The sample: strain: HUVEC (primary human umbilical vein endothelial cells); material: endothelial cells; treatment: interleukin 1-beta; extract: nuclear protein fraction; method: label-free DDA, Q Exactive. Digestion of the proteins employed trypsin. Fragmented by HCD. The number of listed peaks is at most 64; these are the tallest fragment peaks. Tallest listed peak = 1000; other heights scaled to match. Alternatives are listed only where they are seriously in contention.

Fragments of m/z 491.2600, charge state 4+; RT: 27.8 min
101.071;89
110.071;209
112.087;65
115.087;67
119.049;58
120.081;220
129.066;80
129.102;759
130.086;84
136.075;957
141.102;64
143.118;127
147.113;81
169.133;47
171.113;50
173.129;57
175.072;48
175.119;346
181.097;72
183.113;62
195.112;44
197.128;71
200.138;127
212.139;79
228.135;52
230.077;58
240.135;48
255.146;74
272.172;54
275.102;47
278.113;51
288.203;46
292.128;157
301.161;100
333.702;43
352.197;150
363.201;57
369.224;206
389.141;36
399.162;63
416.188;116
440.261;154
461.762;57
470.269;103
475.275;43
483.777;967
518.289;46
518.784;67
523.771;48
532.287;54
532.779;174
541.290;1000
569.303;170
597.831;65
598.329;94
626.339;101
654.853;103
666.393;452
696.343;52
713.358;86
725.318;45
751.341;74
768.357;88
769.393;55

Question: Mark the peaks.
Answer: y1 +R at 175.12; y2 +P at 272.17; y3 +P at 369.22; y4 +T at 470.27; y6 +PV at 666.39; y6^2 at 333.70; y8^2 +GR at 440.26; y9^2 +S at 483.78; y10^2 +N[Deamidated] at 541.29; y11^2 +L at 597.83; y12^2 +G at 626.34; y13^2 +G at 654.85; b2 +AK at 200.14; b3 +Y at 363.20; y2-17 at 255.15; y3-17 at 352.20; y10-18^2 at 532.29; y10-17^2 at 532.78; b2-17 at 183.11; b7-17 at 751.34; int. GL-28 at 143.12; int. PV-28 at 169.13; int. GL at 171.11; int. PP at 195.11; int. PV at 197.13; int. GGL at 228.14; int. YGG at 278.11; int. YQ at 292.13; int. SGR at 301.16; int. N[Deamidated]SGR at 416.19; immonium Q at 101.07; immonium R-17 at 112.09; immonium Y at 136.08; y11^2 isotope at 598.33

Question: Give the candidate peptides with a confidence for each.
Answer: AKYQYGGLN[Deamidated]SGRPVTPPR, 99%

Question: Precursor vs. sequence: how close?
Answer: The calculated m/z equals 491.2603; accordingly, the error equals -0.5 ppm.

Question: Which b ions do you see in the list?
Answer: b2 and b3.

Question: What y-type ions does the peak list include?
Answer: y1, y2, y3, y4, y6, y8, y9, y10, y11, y12 and y13.

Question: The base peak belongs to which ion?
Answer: The peak at m/z 541.290 is y10^2: the last 10 residues (NSGRPVTPPR), charge 2+.